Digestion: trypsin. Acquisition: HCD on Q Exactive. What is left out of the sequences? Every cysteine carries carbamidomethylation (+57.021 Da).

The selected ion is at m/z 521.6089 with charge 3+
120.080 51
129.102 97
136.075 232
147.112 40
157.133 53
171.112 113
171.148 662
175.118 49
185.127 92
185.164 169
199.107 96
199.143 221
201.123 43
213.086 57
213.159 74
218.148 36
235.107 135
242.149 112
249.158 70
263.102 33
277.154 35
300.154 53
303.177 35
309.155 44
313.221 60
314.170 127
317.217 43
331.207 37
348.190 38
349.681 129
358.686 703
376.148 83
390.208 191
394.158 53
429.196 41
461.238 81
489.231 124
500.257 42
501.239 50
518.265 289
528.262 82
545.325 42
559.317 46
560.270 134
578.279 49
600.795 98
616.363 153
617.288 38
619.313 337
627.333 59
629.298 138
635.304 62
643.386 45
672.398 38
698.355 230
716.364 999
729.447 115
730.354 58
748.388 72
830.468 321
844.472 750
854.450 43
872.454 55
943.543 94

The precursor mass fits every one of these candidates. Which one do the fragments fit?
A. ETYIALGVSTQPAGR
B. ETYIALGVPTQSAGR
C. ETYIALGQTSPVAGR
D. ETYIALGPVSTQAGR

B, peptide ETYIALGVPTQSAGR.

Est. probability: 99%
Assigned peaks:
m/z 175.118: y1
m/z 303.177: y3
m/z 390.208: y4
m/z 518.265: y5
m/z 619.313: y6
m/z 716.364: y7
m/z 358.686: y7++
m/z 872.454: y9
m/z 394.158: b3
m/z 578.279: b5
m/z 748.388: b7
m/z 500.257: y5-H2O
m/z 501.239: y5-NH3
m/z 698.355: y7-H2O
m/z 349.681: y7-H2O++
m/z 854.450: y9-H2O
m/z 213.086: b2-H2O
m/z 376.148: b3-H2O
m/z 489.231: b4-H2O
m/z 560.270: b5-H2O
m/z 157.133: IA-CO internal
m/z 171.112: LG internal
m/z 185.127: IA internal
m/z 199.107: PT internal
m/z 242.149: ALG internal
m/z 249.158: YI-CO internal
m/z 277.154: YI internal
m/z 348.190: YIA internal
m/z 136.075: imm. Y